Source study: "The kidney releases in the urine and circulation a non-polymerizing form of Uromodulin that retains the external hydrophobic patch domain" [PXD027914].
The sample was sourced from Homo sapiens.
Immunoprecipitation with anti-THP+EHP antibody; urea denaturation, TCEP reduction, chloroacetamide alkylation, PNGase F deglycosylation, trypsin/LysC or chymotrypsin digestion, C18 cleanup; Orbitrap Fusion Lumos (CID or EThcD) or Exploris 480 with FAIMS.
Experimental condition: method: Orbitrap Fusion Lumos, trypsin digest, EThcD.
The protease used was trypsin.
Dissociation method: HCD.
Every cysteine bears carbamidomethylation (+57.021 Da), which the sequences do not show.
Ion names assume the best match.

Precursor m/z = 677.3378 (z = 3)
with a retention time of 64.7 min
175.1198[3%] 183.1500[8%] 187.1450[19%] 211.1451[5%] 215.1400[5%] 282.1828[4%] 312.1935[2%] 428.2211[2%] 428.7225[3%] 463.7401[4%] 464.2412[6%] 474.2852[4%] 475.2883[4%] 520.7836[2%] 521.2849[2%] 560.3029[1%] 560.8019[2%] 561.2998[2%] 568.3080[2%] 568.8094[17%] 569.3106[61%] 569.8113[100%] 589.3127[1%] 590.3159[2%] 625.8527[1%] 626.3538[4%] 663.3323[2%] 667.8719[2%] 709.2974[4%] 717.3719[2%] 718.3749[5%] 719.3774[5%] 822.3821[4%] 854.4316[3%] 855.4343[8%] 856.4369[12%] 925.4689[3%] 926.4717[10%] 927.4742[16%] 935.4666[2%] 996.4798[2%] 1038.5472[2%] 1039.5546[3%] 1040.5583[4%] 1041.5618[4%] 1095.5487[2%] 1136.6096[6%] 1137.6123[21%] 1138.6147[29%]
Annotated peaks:
  175.1198 y1
  709.2974 y6
  822.3821 y7
  935.4666 y8
  996.4798 b9
  1095.5487 b10
Interpretation: IHQSVTDTNVILSMDNSR (fairly high, 85%)
Mods: none; Formula: C83H140N26O31S; Error: +0.8 ppm; Intensity explained: 4%; Cleavages seen: 5 of 17; Protein match: Keratin, type II cytoskeletal 2 epidermal (KRT2, P35908); Peptide ends: one end was not made by the enzyme